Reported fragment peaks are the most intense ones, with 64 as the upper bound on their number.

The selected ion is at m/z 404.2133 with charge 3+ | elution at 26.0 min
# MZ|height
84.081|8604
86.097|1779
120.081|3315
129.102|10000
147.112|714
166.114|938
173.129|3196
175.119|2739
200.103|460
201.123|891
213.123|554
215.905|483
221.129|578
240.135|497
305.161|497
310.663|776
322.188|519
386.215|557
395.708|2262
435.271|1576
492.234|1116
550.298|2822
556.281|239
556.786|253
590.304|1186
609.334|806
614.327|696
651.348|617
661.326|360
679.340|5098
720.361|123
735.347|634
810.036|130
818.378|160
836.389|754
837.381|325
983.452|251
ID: VKFTDDRVCK
Confidence: probable, 90%
Lower-ranked matches: none close
Calculated mass: 1209.6176 Da
Error: +0.4 ppm
Share of listed intensity explained: 47%
From protein: Putative RNA-binding protein Luc7-like 1 (Luc7l, Q9CYI4)
Protein's organism: Mus musculus
Precursor neutral mass: 1209.618 Da
Peak labels:
129.102: y1-H2O
84.081: immonium K-NH3
120.081: immonium F
492.234: y8++
310.663: y5++
836.389: y7
147.112: y1
735.347: y6
556.786: y9++ isotope
983.452: y8
556.281: y9++
818.378: y7-H2O

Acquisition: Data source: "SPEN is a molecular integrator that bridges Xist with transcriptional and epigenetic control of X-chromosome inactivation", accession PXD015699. Organism: Mus musculus. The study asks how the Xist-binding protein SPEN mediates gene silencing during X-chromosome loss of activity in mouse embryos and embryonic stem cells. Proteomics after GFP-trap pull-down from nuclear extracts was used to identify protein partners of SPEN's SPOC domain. Sample details: material: nuclear extract; extract: GFP-trap immunoprecipitate. Enzyme: trypsin. Fragmentation: HCD; instrument: Q Exactive HF-X.